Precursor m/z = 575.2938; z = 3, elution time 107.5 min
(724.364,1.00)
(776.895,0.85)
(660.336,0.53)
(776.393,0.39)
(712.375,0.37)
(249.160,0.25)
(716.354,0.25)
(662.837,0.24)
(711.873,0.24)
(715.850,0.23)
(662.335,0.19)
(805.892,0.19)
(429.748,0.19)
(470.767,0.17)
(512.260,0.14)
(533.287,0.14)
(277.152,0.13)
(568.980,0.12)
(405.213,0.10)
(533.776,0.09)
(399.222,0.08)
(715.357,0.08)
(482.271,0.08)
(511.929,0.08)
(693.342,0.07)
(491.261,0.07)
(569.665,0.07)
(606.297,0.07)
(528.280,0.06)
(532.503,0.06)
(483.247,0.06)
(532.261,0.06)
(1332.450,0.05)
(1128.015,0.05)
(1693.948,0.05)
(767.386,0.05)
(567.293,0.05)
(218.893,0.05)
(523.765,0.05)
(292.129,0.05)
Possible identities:
- LYQYTDGKFNSKFI	fairly confident, 90%
PTMs: none
Formula: C82H118N18O23
Precursor error: -1.2 ppm
Share of listed intensity explained: 43%
From protein: Ras-related protein Rab-27A (RAB27A, P51159)
Location: 26-39
Taxon: Homo sapiens
Observed mass: 1722.860 Da
Residues whose order the peaks leave open: Y4-T5, G7-I14
Peaks accounted for:
| m/z | ion |
|---|---|
| 470.767 | y8 2+ |
| 528.280 | y9 2+ |
| 660.336 | y11 2+ |
| 724.364 | y12 2+ |
| 483.247 | y12 3+ |
| 805.892 | y13 2+ |
| 277.152 | b2 |
| 405.213 | b3 |
| 715.357 | y12-H2O 2+ |
| 715.850 | y12-NH3 2+ |
| 249.160 | a2 |
| 716.354 | y12-NH3 2+ M+1 |

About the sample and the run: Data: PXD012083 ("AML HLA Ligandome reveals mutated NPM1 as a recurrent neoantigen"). Taxonomy: Homo sapiens. Conditions of this sample: material: peripheral blood mononuclear cells; clinical group: acute myeloid leukemia; extract: HLA-bound peptides (immunoprecipitation). Protease digestion: not performed. The spectra were recorded with CID fragmentation.